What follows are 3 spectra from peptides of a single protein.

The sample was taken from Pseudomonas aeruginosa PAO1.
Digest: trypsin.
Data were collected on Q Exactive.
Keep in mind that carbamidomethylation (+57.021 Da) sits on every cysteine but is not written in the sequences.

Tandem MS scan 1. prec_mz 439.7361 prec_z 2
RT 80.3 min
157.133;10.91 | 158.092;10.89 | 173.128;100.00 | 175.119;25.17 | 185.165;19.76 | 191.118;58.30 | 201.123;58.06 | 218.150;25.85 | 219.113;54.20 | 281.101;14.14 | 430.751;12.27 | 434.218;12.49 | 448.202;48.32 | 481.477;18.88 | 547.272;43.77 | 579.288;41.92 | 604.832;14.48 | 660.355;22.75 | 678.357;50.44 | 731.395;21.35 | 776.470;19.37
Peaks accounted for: 218.150 = y2 +AK | 448.202 = y4 +DD | 547.272 = y5 +V | 660.355 = y6 +L | 731.395 = y7 +A | 219.113 = b2 +FA | 201.123 = y2-17 | 191.118 = a2
ID: FALVDDAK (99%)

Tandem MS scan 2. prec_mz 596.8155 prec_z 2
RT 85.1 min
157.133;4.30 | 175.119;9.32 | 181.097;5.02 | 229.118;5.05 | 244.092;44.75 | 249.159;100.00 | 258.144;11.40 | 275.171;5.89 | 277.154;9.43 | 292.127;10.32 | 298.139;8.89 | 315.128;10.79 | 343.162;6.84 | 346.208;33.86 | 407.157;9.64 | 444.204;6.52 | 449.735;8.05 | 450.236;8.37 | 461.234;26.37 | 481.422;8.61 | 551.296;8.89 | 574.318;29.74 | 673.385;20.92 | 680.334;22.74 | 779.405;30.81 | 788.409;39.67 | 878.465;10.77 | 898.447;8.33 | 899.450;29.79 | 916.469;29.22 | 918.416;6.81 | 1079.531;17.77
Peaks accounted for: 275.171 = y2 +QK | 346.208 = y3 +A | 461.234 = y4 +D | 574.318 = y5 +L | 673.385 = y6 +V | 788.409 = y7 +D | 916.469 = y8 +Q | 1079.531 = y9 +Y | 277.154 = b2 +LY | 258.144 = y2-17 | 444.204 = y4-17 | 899.450 = y8-17 | 449.735 = y8-18^2 | 249.159 = a2 | 229.118 = internal LD | 292.127 = internal YQ | 343.162 = internal QDV | 407.157 = internal YQD | 450.236 = y8-18^2 M+1
ID: LYQDVLDAQK (99%)
Probable co-eluting peptide: GDAAVVEFTQR, 2+, precursor 596.80. Ions: 175.119 = y1 | 244.092 = b3 | 315.128 = b4 | 680.334 = y5 | 779.405 = y6 | 878.465 = y7

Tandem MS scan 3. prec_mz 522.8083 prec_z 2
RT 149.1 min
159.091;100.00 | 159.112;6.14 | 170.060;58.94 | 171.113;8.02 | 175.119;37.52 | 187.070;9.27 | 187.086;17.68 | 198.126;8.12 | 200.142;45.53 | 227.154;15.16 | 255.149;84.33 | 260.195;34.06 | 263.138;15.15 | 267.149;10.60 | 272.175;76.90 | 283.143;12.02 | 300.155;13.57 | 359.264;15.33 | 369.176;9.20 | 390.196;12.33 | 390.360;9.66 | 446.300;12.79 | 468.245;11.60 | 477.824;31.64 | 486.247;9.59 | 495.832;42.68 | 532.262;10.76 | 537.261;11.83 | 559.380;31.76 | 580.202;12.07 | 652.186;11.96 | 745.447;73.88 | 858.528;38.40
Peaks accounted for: 260.195 = y2 +LK | 359.264 = y3 +V | 446.300 = y4 +S | 559.380 = y5 +L | 745.447 = y7 +GE | 858.528 = y8 +L | 272.175 = a2 | 171.113 = internal LG | 187.070 = internal GE | 300.155 = internal LGE | 159.091 = immonium W
ID: WLGELSVLK (99%)

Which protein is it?
Chromosome partitioning protein ParA (PA4686, Q9HVA9).

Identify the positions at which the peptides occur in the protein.
WLGELSVLK (327-335), FALVDDAK (338-345), LYQDVLDAQK (519-528).

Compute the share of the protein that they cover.
Together they cover 27 out of 948 residues (3%).